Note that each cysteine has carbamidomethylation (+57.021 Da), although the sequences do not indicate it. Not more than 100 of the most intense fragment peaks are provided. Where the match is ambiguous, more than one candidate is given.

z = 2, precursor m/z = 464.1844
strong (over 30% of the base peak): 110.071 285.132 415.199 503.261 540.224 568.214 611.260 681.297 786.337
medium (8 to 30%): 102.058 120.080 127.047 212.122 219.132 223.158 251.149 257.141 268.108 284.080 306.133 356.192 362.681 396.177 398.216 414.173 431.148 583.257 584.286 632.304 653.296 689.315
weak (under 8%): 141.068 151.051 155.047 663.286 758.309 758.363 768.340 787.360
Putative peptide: AS[+79.9663]GEFHIS (50%) or AS[+79.9663]GEFHLS (50%)
Fragment ions (best match): 110.071 is Imm-H, 415.199 is p-H3PO4++, 503.261 is y4, 611.260 is b6-H3PO4, 398.216 is int FHI, 356.192 is y3, 120.080 is Imm-F, 414.173 is int EFH, 632.304 is y5, 689.315 is y6, 219.132 is y2, 306.133 is b6-H3PO4++, 362.681 is b7-H3PO4++, 141.068 is b2-H3PO4

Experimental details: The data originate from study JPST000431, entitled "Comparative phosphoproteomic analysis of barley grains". Recorded for this sample: organism: Hordeum vulgare; material: seed embryo; extract: phosphopeptide enrichment (HAMMOC). The proteins were cleaved with trypsin. Spectra from TripleTOF 5600.